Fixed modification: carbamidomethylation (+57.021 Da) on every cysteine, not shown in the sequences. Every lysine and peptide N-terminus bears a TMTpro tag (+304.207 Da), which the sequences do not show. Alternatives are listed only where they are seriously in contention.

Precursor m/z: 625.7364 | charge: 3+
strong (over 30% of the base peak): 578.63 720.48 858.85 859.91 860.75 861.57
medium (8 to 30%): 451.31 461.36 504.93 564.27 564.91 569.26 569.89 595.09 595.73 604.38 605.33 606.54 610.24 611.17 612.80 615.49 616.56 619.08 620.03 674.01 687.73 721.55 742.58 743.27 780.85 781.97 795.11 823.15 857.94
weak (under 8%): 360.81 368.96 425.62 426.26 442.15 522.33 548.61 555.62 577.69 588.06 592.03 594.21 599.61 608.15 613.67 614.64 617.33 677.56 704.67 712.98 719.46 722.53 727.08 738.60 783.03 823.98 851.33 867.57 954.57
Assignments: y4++ = 360.81 | y1+ = 451.31 | b3++ = 461.36 | y2+ = 522.33 | b5++ = 578.63 | precursor-H2O+++ = 620.03 | b7++ = 677.56 | b8++ = 712.98 | y4+ = 720.48 | y4+ isotope = 721.55 | y5+ = 867.57 | y6+ = 954.57
Likeliest peptide: KIASFPTAK - secure
Formula: C69[13C]21H150N14[15N]6O21
Theoretical neutral mass: 1874.1811 Da
Intensity explained: 25%
Source protein: G-rich sequence factor 1 (GRSF1, Q12849)
Position in protein: 340-348
Observed mass: 1874.187 Da

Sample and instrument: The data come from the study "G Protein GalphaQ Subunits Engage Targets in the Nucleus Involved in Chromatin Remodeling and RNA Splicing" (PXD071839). Species of origin: Homo sapiens. The sample: strain: HEK293A; material: cells; extract: streptavidin pulldown of biotinylated proteins; multiplexed conditions: Galphaq(Q209L)-TurboID, Galphaq(wild type)-TurboID, TurboID-CaaX control. The peptides result from digestion with trypsin. Which instrument and fragmentation? Orbitrap Fusion and CID. Fragments were measured at unit resolution, so match them within 0.5 m/z.